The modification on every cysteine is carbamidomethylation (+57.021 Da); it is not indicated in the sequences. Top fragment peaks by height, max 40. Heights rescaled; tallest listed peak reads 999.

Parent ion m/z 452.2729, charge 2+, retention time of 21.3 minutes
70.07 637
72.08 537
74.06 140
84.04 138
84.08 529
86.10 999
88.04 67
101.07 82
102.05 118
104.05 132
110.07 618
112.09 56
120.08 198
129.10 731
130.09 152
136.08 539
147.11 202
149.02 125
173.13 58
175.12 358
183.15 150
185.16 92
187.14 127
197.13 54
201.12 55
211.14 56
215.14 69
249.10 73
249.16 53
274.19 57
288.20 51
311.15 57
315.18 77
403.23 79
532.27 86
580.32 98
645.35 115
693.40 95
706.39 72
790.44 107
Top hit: IPLYNRK
Certainty: confident, 99%
Mods: none; Theoretical neutral mass: 902.5338 Da; Mass error: -2.8 ppm; Share of listed intensity explained: 53%; Bond coverage: 3 of 6; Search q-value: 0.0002; Protein: Cytochrome b-c1 complex subunit 10 (c4298_g1_i1, A0A146MGE6); Residues: 53-59; Protein's organism: Schistosoma mansoni; Order not shown by the fragments: I1-P2, Y4-R6
Labelled peaks: imm L/I at 86.10, y1-H2O+ at 129.10, imm P at 70.07, imm Y at 136.08, imm K-NH3 at 84.08, y1+ at 147.11, y1-NH3+ at 130.09, a2+ at 183.15, y4+ at 580.32, y5+ at 693.40, imm R-NH3 at 112.09, b2+ at 211.14

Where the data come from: The sample was prepared from Schistosoma mansoni. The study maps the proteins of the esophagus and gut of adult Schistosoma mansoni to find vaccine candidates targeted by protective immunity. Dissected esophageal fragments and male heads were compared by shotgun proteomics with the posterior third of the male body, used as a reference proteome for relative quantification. Sample conditions: material: male posterior third (back end); time: adult, 45 days after mouse infection; sex: male. Digested with trypsin.